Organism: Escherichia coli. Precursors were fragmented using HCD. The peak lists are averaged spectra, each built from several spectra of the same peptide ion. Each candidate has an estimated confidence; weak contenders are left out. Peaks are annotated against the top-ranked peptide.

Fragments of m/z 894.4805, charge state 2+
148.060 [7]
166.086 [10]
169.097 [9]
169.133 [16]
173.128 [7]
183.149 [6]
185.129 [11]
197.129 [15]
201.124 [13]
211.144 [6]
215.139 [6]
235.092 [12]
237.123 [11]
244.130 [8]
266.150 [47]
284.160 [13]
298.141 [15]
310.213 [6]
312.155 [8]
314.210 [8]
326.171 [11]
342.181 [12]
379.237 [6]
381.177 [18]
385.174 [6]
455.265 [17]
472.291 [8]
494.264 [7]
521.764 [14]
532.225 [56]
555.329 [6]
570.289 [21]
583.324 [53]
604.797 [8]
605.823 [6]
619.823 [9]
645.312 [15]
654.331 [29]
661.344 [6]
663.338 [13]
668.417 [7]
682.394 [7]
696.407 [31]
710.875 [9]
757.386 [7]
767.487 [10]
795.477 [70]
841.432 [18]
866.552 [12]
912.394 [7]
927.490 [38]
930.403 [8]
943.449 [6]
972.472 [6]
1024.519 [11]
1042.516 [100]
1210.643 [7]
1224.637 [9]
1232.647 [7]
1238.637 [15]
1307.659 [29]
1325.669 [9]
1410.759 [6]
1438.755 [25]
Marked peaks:
y1 +F: 166.086
y2 +A: 237.123
b7: 757.386
b9 +GI: 927.490
b10 +D: 1042.516
b10^2: 521.764
b11^2 +P: 570.289
b12 +V: 1238.637
b12^2: 619.823
b13 +S: 1325.669
b13^2: 663.338
b14 +L: 1438.755
b13-H2O: 1307.659
b13-H2O^2: 654.331
b14-H2O^2: 710.875
a12: 1210.643
a14: 1410.759
int. PVS-H2O: 266.150
int. PVS: 284.160
int. DPV: 312.155
int. SLI: 314.210
int. IDP: 326.171
Matches:
- VDVRDATGIDPVSLIAF (0.99)
Modified residues: none
Share of listed intensity explained: 44%
Bond coverage: 9 of 16
Organism: Escherichia coli